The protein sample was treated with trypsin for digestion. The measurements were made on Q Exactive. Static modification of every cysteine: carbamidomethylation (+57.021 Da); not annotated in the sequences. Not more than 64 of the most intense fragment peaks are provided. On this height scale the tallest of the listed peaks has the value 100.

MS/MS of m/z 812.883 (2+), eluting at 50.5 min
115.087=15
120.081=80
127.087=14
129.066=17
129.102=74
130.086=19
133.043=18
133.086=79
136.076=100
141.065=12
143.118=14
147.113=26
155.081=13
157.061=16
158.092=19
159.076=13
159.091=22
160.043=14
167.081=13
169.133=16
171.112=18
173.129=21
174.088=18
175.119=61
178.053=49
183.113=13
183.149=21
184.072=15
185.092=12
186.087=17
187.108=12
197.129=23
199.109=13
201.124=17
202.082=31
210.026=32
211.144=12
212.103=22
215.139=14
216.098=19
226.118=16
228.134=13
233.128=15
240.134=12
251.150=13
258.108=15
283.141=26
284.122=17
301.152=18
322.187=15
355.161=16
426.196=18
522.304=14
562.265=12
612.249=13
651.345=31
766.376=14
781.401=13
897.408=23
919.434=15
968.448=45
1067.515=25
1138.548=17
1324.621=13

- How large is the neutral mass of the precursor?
  1623.751 Da, which is the difference m/z − 1.00728 multiplied by 2.

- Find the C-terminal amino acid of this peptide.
  R, arginine.

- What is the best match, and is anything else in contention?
  NSVDAAVAMDETVFR
Estimated confidence: almost certain

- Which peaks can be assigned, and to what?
  120.081 immonium F; 158.092 y1-NH3+; 174.088 a2+; 175.119 y1+; 184.072 b2-H2O+; 202.082 b2+; 258.108 int. DAA; 283.141 b3-H2O+; 284.122 b3-NH3+; 301.152 b3+; 322.187 y2+; 522.304 y4+; 651.345 y5+; 766.376 y6+; 897.408 y7+; 968.448 y8+; 1067.515 y9+; 1138.548 y10+; 1324.621 y12+

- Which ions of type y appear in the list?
  y1, y2, y4, y5, y6, y7, y8, y9, y10 and y12.

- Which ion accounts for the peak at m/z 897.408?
  The peak at m/z 897.408 is the ion y7+, which here means the last 7 residues (MDETVFR), charge 1+.